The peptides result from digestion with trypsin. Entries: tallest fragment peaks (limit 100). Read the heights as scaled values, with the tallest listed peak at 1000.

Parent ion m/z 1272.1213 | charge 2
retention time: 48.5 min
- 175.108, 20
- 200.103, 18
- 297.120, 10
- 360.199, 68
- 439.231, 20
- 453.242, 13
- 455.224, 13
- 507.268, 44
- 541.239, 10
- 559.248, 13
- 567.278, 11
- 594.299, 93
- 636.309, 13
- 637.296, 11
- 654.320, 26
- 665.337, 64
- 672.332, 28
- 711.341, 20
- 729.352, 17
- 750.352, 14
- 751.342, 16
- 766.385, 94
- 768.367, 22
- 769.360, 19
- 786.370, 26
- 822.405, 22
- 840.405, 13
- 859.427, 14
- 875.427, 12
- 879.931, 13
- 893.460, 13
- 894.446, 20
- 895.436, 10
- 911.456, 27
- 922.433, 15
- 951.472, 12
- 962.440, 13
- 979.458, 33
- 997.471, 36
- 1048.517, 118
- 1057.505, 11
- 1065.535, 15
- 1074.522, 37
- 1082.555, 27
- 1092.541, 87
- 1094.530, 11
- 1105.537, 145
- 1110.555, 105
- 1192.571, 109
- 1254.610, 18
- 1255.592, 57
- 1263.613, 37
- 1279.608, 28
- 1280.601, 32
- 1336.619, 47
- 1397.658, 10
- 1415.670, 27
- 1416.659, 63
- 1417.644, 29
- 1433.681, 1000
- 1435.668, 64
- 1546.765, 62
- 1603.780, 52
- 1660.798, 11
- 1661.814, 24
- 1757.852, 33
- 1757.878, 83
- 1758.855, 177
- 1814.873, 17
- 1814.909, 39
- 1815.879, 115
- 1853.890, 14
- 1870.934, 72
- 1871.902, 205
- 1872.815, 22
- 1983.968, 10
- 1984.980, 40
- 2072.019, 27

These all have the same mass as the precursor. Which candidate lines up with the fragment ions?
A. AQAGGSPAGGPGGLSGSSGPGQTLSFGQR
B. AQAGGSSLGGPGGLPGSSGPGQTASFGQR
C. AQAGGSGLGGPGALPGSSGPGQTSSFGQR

AQAGGSSLGGPGGLPGSSGPGQTASFGQR, candidate B.

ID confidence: 99%
Matched peaks: 360.199 y3+; 507.268 y4+; 594.299 y5+; 665.337 y6+; 766.385 y7+; 894.446 y8+; 951.472 y9+; 1048.517 y10+; 1105.537 y11+; 1192.571 y12+; 1279.608 y13+; 1336.619 y14+; 1433.681 y15+; 1546.765 y16+; 1603.780 y17+; 1660.798 y18+; 1757.852 y19+; 1814.873 y20+; 1871.902 y21+; 1984.980 y22+; 2072.019 y23+; 200.103 b2+; 559.248 b7+; 672.332 b8+; 729.352 b9+; 786.370 b10+; 997.471 b13+; 1110.555 b14+; 1415.670 y15-H2O+; 1416.659 y15-NH3+; 1853.890 y21-H2O+; 541.239 b7-H2O+; 654.320 b8-H2O+; 711.341 b9-H2O+; 768.367 b10-H2O+; 922.433 b12-H2O+; 979.458 b13-H2O+; 1092.541 b14-H2O+; 1082.555 a14+; 1263.613 parent-NH3++; 455.224 internal PGQTA; 1280.601 y13+ M+1